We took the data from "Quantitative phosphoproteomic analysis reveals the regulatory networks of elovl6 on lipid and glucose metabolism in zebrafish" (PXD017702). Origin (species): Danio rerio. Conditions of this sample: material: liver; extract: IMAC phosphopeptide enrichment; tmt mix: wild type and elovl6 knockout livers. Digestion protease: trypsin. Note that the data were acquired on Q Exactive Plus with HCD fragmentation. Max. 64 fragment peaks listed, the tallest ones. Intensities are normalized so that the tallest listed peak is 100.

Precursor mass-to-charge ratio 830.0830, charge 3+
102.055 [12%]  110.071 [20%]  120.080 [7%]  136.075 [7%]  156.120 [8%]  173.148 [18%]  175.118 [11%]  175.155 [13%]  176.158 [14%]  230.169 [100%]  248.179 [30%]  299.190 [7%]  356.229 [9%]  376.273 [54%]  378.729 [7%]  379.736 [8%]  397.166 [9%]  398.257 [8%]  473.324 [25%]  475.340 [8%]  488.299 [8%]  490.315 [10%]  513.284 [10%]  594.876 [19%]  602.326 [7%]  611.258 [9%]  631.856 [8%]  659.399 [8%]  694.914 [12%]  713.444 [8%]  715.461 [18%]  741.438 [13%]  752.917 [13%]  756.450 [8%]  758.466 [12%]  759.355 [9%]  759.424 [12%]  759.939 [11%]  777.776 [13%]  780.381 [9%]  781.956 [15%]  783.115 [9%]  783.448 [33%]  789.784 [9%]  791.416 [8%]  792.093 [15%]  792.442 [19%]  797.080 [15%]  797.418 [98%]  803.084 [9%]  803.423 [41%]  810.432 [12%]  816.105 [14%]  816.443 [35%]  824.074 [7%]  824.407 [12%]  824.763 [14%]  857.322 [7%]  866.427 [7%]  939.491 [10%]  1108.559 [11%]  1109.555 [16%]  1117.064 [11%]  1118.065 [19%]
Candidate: [+229.1629]-S[+79.9663]VDMDNEAEK[+229.1629]PQMVK[+229.1629] (99%)
Calculated monoisotopic mass: 2487.2359 Da | Intensity explained: 39% | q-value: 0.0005 | Source protein: SH3 domain-containing kinase-binding protein 1 isoform X1 (sh3kbp1, A0AC58IRQ0) | Species: Danio rerio | Precursor neutral mass: 2487.227 Da | Residues whose order the peaks leave open: V2-D3, M4-D5, N6-E7, K10-M13
Assignments:
  102.055 imm. E
  230.169 whole tag
  376.273 y1+
  397.166 b1+
  398.257 b2-H3PO4+
  475.340 y2+
  513.284 b3-H3PO4+
  594.876 y6++
  611.258 b3+
  659.399 y7++
  694.914 y8++
  759.355 b5-H3PO4+
  780.381 b10-H3PO4++
  797.418 p-H3PO4+++
  824.074 p-H2O+++
  824.407 p-NH3+++
  857.322 b5+
  939.491 y12++